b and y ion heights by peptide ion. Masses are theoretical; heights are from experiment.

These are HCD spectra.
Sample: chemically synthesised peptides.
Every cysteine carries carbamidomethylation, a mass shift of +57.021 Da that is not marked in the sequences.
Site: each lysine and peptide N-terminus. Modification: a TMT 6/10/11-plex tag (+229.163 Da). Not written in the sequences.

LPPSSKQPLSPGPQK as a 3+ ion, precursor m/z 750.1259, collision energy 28
-----
- 343.2543/80 "b1"
- 378.2343/10 "y5^2"
- 598.8738/30 "b7^2"
- 703.9422/30 "b9^2"
- 747.4583/40 "b10^2"
- 755.4613/40 "y5"
- 842.4933/10 "y6"
- 953.5618/100 "y14^2"
- 1052.6301/10 "y8"
-----

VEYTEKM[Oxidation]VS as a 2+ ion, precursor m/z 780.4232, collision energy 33
-----
- 329.2386/96 "b1"
- 458.2812/89 "b2"
- 604.8500/80 "b6^2"
- 621.3445/30 "b3"
- 678.3677/78 "b7^2"
- 709.4116/25 "y4"
- 722.3922/37 "b4"
- 727.9019/100 "b8^2"
- 838.4542/9 "y5"
- 851.4348/34 "b5"
- 939.5018/11 "y6"
- 1102.5652/20 "y7"
- 1231.6078/27 "y8"
-----

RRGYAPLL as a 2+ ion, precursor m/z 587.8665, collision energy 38
-----
- 132.1019/20 "y1"
- 245.1860/33 "y2"
- 342.2387/94 "y3"
- 381.7322/45 "b4^2"
- 386.2713/20 "b1"
- 413.2758/10 "y4"
- 417.2508/61 "b5^2"
- 465.7772/84 "b6^2"
- 522.3192/100 "b7^2"
- 542.3724/12 "b2"
- 599.3939/8 "b3"
- 762.4572/10 "b4"
- 789.4617/39 "y7"
- 833.4943/10 "b5"
-----

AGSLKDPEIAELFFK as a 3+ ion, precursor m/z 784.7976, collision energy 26
-----
- 515.8185/23 "b6^2"
- 523.3442/1 "y2"
- 628.8661/1 "b8^2"
- 670.4125/2 "y3"
- 685.4082/2 "b9^2"
- 720.9268/1 "b10^2"
- 785.4481/100 "b11^2"
- 841.9901/2 "b12^2"
- 1322.7557/4 "y9"
-----

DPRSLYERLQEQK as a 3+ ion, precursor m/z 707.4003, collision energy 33
-----
- 345.1971/100 "b1"
- 376.2757/33 "y1"
- 504.3343/20 "y2"
- 515.8140/13 "y6^2"
- 633.3769/20 "y3"
- 661.8669/7 "y8^2"
- 718.4089/13 "y9^2"
- 744.4120/7 "b10^2"
- 761.4355/13 "y4"
- 761.9250/40 "y10^2"
- 874.5195/7 "y5"
- 888.5019/33 "y12^2"
-----

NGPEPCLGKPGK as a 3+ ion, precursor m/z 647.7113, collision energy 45
-----
- 344.2131/36 "b1"
- 376.2757/49 "y1"
- 401.2346/27 "b2"
- 433.2972/12 "y2"
- 472.8183/4 "y5^2"
- 498.2874/3 "b3"
- 529.3604/9 "y6^2"
- 530.3500/100 "y3"
- 627.3300/36 "b4"
- 657.9020/13 "y8^2"
- 884.4134/9 "b6"
- 944.6293/6 "y5"
- 997.4974/5 "b7"
- 1054.5189/8 "b8"
- 1314.7968/4 "y8"
-----

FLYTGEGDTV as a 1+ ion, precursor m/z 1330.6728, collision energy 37
-----
- 377.2386/100 "b1"
- 490.3227/70 "b2"
- 653.3860/37 "b3"
- 754.4337/11 "b4"
- 811.4551/10 "b5"
- 940.4977/5 "b6"
- 997.5192/2 "b7"
- 1112.5461/8 "b8"
-----

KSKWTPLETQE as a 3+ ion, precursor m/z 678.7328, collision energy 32
-----
- 148.0604/15 "y1"
- 276.1190/14 "y2"
- 294.2177/5 "b1^2"
- 337.7337/1 "b2^2"
- 377.1667/11 "y3"
- 506.2093/1 "y4"
- 516.3627/15 "b3^2"
- 609.4023/26 "b4^2"
- 659.9261/100 "b5^2"
- 674.4601/1 "b2"
- 708.4525/4 "b6^2"
- 716.3461/9 "y6"
- 764.9946/47 "b7^2"
- 817.3938/1 "y7"
- 829.5159/97 "b8^2"
- 880.0397/29 "b9^2"
- 944.0690/6 "b10^2"
- 1217.7974/3 "b4"
- 1318.8450/1 "b5"
-----

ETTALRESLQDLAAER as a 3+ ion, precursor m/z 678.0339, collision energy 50
-----
- 175.1190/100 "y1"
- 304.1616/8 "y2"
- 359.2128/35 "b1"
- 375.1987/10 "y3"
- 446.2358/16 "y4"
- 451.2689/4 "b6^2"
- 460.2605/29 "b2"
- 515.7902/4 "b7^2"
- 559.3198/62 "y5"
- 561.3082/55 "b3"
- 615.8482/5 "b9^2"
- 632.3453/65 "b4"
- 674.3468/10 "y6"
- 679.8775/7 "b10^2"
- 736.3968/1 "y13^2"
- 737.3910/29 "b11^2"
- 745.4293/20 "b5"
- 793.9330/1 "b12^2"
- 802.4053/7 "y7"
- 915.4894/5 "y8"
- 1002.5214/9 "y9"
- 1131.5641/6 "y10"
- 1473.7747/2 "b11"
-----

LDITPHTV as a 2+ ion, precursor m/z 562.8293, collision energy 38
-----
- 110.0706/19 "imm. H"
- 118.0863/2 "y1"
- 219.1339/10 "y2"
- 343.2543/7 "b1"
- 356.1928/4 "y3"
- 453.2456/7 "y4"
- 453.7660/15 "b6^2"
- 458.2812/46 "b2"
- 504.2898/13 "b7^2"
- 571.3653/39 "b3"
- 672.4130/100 "b4"
- 769.4657/4 "b5"
- 906.5247/3 "b6"
-----

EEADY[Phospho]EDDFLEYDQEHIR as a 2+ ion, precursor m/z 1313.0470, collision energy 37
-----
- 175.1190/43 "y1"
- 288.2030/11 "y2"
- 359.2128/61 "b1"
- 425.2619/38 "y3"
- 488.2554/58 "b2"
- 559.2925/16 "b3"
- 674.3195/81 "b4"
- 675.3279/22 "y10^2"
- 682.3631/100 "y5"
- 797.3900/18 "y6"
- 960.4534/29 "y7"
- 1161.4187/18 "b7"
- 1276.4456/28 "b8"
- 1349.6484/22 "y10"
- 1464.6754/15 "y11"
-----

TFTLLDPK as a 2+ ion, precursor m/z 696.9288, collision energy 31
-----
- 331.2179/5 "b1"
- 376.2757/2 "y1"
- 473.3285/100 "y2"
- 478.2863/4 "b2"
- 579.3340/5 "b3"
- 588.3555/4 "y3"
- 692.4180/6 "b4"
- 701.4395/3 "y4"
- 805.5021/5 "b5"
- 814.5236/2 "y5"
- 915.5712/2 "y6"
- 920.5291/70 "b6"
- 1062.6396/2 "y7"
-----

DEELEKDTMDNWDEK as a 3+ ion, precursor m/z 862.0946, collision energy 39
-----
- 345.1971/61 "b1"
- 376.2757/77 "y1"
- 474.2397/41 "b2"
- 505.3183/100 "y2"
- 601.8371/8 "b6^2"
- 603.2823/65 "b3"
- 620.3453/37 "y3"
- 659.3505/72 "b7^2"
- 709.8744/12 "b8^2"
- 716.3664/27 "b4"
- 806.4246/24 "y4"
- 832.9081/48 "b10^2"
- 845.4090/33 "b5"
- 889.9296/11 "b11^2"
- 920.4675/30 "y5"
- 1040.4827/9 "b13^2"
-----